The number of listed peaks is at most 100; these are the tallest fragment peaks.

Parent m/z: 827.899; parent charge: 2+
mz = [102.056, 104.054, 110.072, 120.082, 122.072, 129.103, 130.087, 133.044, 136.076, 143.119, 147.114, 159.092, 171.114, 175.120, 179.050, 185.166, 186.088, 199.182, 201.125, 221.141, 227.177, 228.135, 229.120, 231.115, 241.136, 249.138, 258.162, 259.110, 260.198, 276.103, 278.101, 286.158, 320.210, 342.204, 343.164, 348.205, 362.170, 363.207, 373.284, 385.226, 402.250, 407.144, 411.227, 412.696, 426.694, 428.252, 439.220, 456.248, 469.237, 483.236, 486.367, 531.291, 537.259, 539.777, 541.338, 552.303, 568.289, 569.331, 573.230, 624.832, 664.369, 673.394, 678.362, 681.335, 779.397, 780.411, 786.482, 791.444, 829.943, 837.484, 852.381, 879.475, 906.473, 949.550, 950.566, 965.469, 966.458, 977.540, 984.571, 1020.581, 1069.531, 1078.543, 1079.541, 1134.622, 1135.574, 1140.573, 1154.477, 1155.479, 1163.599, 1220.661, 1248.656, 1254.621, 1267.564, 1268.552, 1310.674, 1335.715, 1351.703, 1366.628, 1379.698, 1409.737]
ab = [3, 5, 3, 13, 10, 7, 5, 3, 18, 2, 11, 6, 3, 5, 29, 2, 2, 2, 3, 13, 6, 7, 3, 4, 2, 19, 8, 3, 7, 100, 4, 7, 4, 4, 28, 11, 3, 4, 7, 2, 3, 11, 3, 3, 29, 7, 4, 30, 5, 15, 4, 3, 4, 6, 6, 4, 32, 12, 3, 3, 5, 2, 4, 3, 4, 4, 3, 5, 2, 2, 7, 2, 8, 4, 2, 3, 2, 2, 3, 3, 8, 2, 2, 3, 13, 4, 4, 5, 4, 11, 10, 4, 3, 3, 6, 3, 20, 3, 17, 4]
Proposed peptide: RGEGHWEILGIMPC[Carbamidomethyl] (confidence 99%)
Calculated monoisotopic mass: 1653.7756 Da
Matched intensity: 44%
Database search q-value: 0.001
Protein: Plasma membrane ATPase 1 (PMA1, P28877)
Location: 496-509
Species: Candida albicans
Cleavage: one end was not made by the enzyme
Peaks accounted for: 179.050 (y1) | 276.103 (y2) | 407.144 (y3) | 537.259 (b5) | 852.381 (b7) | 426.694 (b7++) | 965.469 (b8) | 483.236 (b8++) | 1078.543 (b9) | 539.777 (b9++) | 1135.574 (b10) | 568.289 (b10++) | 1248.656 (b11) | 624.832 (b11++) | 1379.698 (b12) | 1220.661 (a11) | 1351.703 (a12) | 102.056 (imm. E) | 104.054 (imm. M) | 110.072 (imm. H) | 133.044 (imm. C(cam)) | 159.092 (imm. W) | 1079.541 (b9 M+1)

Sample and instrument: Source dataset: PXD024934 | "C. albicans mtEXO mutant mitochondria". The sample was prepared from Candida albicans. Conditions of this sample: material: isolated mitochondria; extract: FASP trypsin digest. Digestion of the proteins employed trypsin. MS2 spectra: HCD, acquired on LTQ Orbitrap Elite.